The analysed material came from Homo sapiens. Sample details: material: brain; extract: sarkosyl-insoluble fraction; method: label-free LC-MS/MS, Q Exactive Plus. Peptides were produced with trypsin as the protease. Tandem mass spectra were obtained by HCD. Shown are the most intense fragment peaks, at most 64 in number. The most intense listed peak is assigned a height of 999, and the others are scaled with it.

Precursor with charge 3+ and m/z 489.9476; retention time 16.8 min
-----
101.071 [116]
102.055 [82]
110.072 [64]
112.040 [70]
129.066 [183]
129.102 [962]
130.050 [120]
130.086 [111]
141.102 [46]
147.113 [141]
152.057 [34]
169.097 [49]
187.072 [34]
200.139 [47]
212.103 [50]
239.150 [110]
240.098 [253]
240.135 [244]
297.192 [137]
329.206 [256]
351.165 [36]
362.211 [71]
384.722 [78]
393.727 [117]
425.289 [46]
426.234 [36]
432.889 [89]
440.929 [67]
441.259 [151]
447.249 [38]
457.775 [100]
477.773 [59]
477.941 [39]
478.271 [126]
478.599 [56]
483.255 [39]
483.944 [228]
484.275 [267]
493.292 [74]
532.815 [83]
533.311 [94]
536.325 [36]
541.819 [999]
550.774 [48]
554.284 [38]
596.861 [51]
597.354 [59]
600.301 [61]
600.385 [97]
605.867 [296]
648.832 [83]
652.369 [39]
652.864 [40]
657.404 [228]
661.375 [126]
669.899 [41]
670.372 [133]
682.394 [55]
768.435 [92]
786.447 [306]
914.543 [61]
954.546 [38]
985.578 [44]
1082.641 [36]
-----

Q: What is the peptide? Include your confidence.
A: [Acetyl]-SQKPAKEGPRLSK [almost certain]

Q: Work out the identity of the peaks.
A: 101.071 (imm(Q)), 102.055 (a1), 129.102 (y1-H2O), 130.050 (b1), 130.086 (y1-NH3), 141.102 (int. PA-CO), 147.113 (y1), 169.097 (int. PA), 187.072 (int. EG), 200.139 (int. AK), 240.098 (b2-H2O), 297.192 (int. KPA), 329.206 (y6++), 384.722 (y7-H2O++), 393.727 (y7++), 425.289 (int. KPAK), 426.234 (int. PAKE), 457.775 (y8++), 483.255 (b4), 483.944 (precursor-H2O+++), 484.275 (precursor-NH3+++), 493.292 (y9++), 532.815 (y10-H2O++), 533.311 (y10-NH3++), 541.819 (y10++), 596.861 (y11-H2O++), 597.354 (y11-NH3++), 600.385 (y5), 605.867 (y11++), 657.404 (y6), 669.899 (y12++), 682.394 (b6), 768.435 (y7-H2O), 786.447 (y7), 914.543 (y8), 985.578 (y9), 1082.641 (y10)

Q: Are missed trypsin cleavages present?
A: 2 in total, after K6 and R10.

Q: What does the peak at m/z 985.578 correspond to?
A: The peak at m/z 985.578 comes from y9, that is, the last 9 residues (AKEGPRLSK), charge 1+.

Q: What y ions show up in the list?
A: y1, y5, y6, y7, y8, y9, y10, y11 and y12.

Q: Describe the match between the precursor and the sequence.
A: Theoretical m/z 489.9475; mass error +0.3 ppm.